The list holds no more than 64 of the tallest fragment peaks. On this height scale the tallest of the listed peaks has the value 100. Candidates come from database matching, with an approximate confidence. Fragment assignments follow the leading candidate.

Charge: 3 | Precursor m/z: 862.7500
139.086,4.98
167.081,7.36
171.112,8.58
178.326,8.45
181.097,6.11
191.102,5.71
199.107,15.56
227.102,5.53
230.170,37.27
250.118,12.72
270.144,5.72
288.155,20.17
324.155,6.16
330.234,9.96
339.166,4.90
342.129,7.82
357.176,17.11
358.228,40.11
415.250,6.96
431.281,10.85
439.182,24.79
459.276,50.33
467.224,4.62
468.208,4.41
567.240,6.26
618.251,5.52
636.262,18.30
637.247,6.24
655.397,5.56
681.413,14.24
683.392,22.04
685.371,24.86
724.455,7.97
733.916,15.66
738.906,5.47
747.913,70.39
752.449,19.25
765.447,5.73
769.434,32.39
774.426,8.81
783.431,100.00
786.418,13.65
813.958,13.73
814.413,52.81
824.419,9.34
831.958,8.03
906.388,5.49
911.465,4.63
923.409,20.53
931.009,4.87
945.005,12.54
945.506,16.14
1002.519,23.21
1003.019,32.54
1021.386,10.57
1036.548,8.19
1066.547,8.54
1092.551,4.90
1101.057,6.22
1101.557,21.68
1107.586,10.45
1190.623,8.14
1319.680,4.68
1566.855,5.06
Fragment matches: {"int TP-CO": 171.112, "int TP-H2O": 181.097, "y2": 191.102, "int TP": 199.107, "int PE": 227.102, "cleaved tag": 230.170, "y3-H2O": 270.144, "y3": 288.155, "int EPP": 324.155, "a1": 330.234, "int PED": 342.129, "y4-H3PO4": 357.176, "b1": 358.228, "a2": 431.281, "int PPED": 439.182, "b2": 459.276, "int PPEDQ": 567.240, "int PK[+229.1629]EA": 655.397, "int EPPK[+229.1629]": 681.413, "b8^2": 683.392, "b4": 685.371, "b9-H2O^2": 738.906, "b9^2": 747.913, "int PPK[+229.1629]EA": 752.449, "b10-H2O^2": 774.426, "b10^2": 783.431, "a5": 786.418, "b5": 814.413, "b11^2": 831.958, "b6": 911.465, "y9-H3PO4": 923.409, "b13^2": 945.005, "b13^2 M+1": 945.506, "b14^2": 1002.519, "b14^2 M+1": 1003.019, "y9": 1021.386, "b15^2": 1066.547, "b16-H3PO4^2": 1101.057}
Sequence: [+229.1629]-QTPEEPPK[+229.1629]EAPPEDQS[+79.9663]PTA (prob. 99%)
Modifications: a TMT 6/10/11-plex tag on the N-terminus, a TMT 6/10/11-plex tag on K8 and phosphorylation on S16 | Elemental formula: C103[13C]8H175N24[15N]2O42P | Precursor error: -0.9 ppm | Explained intensity: 76% | Bonds covered: 14 of 18 | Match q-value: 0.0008 | Species: Mus musculus | Stretches of unproven order: P3-E4, P7-K8, P12-E13, T18-A19

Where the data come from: Organism: Mus musculus. Recorded for this sample: strain: C57BL/6J; material: quadriceps muscle; extract: TiO2 phosphopeptide enrichment (acetyl-lysine flow-through); sex: female; mixed groups: young, aged, aged + Corylin, pooled reference. Digestion of the proteins employed trypsin. Run on Orbitrap Fusion Lumos.